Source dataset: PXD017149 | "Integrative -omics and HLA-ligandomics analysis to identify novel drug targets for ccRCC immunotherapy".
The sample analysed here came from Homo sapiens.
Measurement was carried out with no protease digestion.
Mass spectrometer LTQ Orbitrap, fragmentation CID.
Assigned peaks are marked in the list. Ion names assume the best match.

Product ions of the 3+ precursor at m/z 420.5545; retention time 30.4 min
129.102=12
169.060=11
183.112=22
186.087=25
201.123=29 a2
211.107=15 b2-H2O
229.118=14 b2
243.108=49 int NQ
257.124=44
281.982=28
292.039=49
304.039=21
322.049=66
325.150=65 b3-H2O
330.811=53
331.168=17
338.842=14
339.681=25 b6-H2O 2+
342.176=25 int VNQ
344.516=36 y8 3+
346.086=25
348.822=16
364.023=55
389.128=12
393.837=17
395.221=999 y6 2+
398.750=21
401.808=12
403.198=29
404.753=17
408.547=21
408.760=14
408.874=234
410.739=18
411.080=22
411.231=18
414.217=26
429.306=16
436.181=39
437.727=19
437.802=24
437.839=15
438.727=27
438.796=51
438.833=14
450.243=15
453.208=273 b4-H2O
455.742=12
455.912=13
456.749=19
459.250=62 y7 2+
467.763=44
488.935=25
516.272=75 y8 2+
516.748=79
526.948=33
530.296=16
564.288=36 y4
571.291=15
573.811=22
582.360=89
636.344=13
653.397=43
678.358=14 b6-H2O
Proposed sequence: EVNQPKFNQR (90%)
Molecular formula: C54H86N18O17
Mass error: -0.1 ppm
Backbone bonds with an ion: 4 of 9
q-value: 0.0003
Precursor neutral mass: 1258.642 Da